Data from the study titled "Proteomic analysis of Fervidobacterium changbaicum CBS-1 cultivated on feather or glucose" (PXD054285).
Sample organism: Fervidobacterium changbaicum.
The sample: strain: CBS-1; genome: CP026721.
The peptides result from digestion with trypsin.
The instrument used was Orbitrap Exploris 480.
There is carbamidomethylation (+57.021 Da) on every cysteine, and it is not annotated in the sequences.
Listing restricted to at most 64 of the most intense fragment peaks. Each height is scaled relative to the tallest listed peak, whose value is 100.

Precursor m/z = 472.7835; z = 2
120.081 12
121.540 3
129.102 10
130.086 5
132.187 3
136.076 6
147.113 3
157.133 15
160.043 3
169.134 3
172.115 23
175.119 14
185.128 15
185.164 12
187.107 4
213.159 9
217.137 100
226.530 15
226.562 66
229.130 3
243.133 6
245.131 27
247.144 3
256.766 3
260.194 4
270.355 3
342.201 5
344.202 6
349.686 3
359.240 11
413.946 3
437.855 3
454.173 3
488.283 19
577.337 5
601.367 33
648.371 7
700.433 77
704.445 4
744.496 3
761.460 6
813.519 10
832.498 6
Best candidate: MIVLELAR
ID confidence: 50%
Other candidates: MLVLELAR (prob. 50%)
Leucine and isoleucine cannot be told apart here.
Observed mass: 943.552 Da
Annotation (best match): internal LA-28 at 157.133, y1 at 175.119, internal LA at 185.128, internal IV-28 at 185.164, internal IV at 213.159, a2 at 217.137, y2-17 at 229.130, internal LE at 243.133, b2 at 245.131, internal VLE at 342.201, b3 at 344.202, y3 at 359.240, y4 at 488.283, y5 at 601.367, y6 at 700.433, y7 at 813.519